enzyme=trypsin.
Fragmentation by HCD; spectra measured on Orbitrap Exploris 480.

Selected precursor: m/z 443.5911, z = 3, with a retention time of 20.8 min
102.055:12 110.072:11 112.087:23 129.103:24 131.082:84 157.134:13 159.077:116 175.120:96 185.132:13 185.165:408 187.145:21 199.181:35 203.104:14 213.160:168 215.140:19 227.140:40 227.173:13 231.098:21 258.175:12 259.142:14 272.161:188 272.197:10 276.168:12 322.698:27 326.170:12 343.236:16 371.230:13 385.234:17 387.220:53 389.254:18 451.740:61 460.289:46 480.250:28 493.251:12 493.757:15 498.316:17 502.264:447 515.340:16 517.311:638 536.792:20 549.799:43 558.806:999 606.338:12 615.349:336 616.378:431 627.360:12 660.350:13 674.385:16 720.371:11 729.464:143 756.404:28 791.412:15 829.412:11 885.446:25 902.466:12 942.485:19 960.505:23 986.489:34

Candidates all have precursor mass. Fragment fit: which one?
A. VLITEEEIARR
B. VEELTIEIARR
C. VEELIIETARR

Best fit: A
Ion types: b and y; matched: 11 for A, 5 for B and 2 for C.

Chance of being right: 99%
Peak assignments:
102.06  immonium E
112.09  immonium R-NH3
175.12  y1
185.17  a2
187.15  int(IT-CO)
203.10  int(TE-CO)
213.16  b2
215.14  int(IT)
231.10  int(TE)
258.18  y4++
322.70  y5++
385.23  y3-NH3
387.22  y6++
451.74  y7++
498.32  y4-NH3
502.26  y8++
515.34  y4
549.80  y9-H2O++
558.81  y9++
606.34  y10-H2O++
615.35  y10++
627.36  y5-NH3
756.40  y6-NH3
885.45  y7-NH3
902.47  y7
986.49  y8-NH3
Apparently also in the isolation window: SALVGALTR, charge 2, m/z 444.27; its peaks: b2 159.08, b3 272.16, y2 276.17, b4 371.23, y3 389.25, y4 460.29, y5 517.31, y6 616.38, y7 729.46